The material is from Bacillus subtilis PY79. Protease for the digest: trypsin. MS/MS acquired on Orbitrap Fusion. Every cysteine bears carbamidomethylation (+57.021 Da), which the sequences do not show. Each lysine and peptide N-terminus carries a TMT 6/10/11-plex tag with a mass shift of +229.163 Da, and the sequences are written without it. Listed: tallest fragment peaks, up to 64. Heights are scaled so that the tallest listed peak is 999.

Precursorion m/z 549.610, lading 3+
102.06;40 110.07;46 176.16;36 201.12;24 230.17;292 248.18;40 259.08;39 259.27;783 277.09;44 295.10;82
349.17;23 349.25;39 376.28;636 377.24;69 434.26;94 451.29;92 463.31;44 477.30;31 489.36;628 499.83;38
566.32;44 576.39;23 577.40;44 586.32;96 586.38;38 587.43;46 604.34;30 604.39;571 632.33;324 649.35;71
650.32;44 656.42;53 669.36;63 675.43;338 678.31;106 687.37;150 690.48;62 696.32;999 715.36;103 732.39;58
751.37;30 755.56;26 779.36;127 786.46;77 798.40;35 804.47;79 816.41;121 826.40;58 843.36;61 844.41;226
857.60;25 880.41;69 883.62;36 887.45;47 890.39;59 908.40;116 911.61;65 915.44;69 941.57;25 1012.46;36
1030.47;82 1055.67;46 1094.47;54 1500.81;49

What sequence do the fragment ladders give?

Taking the precursor at m/z 549.610 with its charge of 3+, we get a neutral mass of 1645.808 Da.

Starting from water plus a proton (19.018), the y series reads from the C-terminus:
y1 376.28: +357.26 = K(+229.16)
y2 489.36: +113.08 = L/I
y3 604.39: +115.03 = D
y4 675.43: +71.04 = A
y5 804.47: +129.04 = E
MH+ - last y ion: 842.35 = an unresolved gap

b ladder, starting at 1.007 for a proton, read from the N-terminus:
b1 377.24: +376.23 = F with the terminal +229.16
b2 434.26: +57.02 = G
b4 696.32: +262.06 = tentatively D + M(+15.99), order unknown
b5 843.36: +147.04 = M(+15.99)

That gives FG<gap 262.06>M[Oxidation]EADLK; these steps do not settle the rest. L = Leu or Ile.

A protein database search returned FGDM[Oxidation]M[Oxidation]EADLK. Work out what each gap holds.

DM[Oxidation] accounts for the 262.06 gap (calc. 262.062).
Peptide mass: 1645.810 Da (calculated).

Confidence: near certain
Peak labels: E immonium 102.06 | intact tag 230.17 | int(M[Oxidation]E-18) 259.08 | int(M[Oxidation]E) 277.09 | a1 349.25 | y1 376.28 | b1 377.24 | b2 434.26 | y2 489.36 | y3-18 586.38 | y3 604.39 | b4-64 632.33 | y4 675.43 | b4-18 678.31 | b4 696.32 | b5-64 779.36 | y5-18 786.46 | y5 804.47 | b5 843.36 | b6-64 908.40 | b8-64 1094.47